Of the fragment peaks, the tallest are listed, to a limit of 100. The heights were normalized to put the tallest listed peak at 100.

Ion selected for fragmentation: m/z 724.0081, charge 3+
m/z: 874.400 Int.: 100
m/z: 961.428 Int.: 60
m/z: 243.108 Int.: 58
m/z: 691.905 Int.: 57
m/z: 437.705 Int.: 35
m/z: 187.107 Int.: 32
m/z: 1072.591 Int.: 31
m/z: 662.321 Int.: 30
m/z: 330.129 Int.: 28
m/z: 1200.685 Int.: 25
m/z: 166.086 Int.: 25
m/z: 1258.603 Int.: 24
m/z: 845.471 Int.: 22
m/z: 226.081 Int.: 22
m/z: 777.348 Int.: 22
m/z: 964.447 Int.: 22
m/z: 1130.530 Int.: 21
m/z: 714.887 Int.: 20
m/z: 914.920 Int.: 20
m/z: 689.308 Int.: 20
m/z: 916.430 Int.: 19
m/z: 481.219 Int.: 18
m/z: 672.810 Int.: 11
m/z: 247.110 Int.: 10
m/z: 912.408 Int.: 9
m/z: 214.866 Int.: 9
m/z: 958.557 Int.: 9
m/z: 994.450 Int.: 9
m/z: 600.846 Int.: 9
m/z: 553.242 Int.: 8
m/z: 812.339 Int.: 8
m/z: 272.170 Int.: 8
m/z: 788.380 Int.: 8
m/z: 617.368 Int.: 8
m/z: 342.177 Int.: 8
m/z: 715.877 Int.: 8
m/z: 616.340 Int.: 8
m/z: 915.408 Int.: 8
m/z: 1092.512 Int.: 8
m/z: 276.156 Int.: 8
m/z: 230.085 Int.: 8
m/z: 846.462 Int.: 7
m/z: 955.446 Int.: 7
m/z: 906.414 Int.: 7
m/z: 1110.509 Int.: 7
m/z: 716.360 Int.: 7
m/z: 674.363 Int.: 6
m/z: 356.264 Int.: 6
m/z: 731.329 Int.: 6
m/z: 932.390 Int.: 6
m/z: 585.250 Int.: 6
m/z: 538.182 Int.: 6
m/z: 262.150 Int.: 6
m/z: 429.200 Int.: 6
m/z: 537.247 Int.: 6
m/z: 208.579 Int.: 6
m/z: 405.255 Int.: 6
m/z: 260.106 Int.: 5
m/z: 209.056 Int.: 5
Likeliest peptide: NQVSASHTSPTVSPDSNNATR (highly likely)
Modified residues: none; Theoretical neutral mass: 2169.0047 Da; Bonds covered: 8 of 20; Source protein: non-specific serine/threonine protein kinase (A0A7M7QUU9); Residues: 489-509; Taxon: Nasonia vitripennis; Measured neutral mass: 2169.002 Da; Order not fixed by the main ion series: N1-Q2, S4-S9, P10-T11, S16-R21
Assignments: {"662.321": "y6", "777.348": "y7", "874.400": "y8", "437.705": "y8^2", "961.428": "y9", "481.219": "y9^2", "1258.603": "y12", "914.920": "y18^2", "964.447": "y19^2", "243.108": "b2", "342.177": "b3", "912.408": "b9", "1110.509": "b11", "906.414": "y18-17^2", "955.446": "y19-18^2", "226.081": "b2-17", "1092.512": "b11-18", "187.107": "VS internal"}

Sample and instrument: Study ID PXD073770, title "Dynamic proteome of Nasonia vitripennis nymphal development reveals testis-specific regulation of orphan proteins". Sample organism: Nasonia vitripennis. Tissues crushed in liquid nitrogen, lysed in PBS with 0.1% SDS and protease inhibitors; 15 µg short-run SDS-PAGE, single band in-gel reduced, alkylated, trypsin-digested; label-free nanoLC-MS/MS on Q Exactive HF. Proteins were proteolysed with trypsin. Instrument = Q Exactive HF.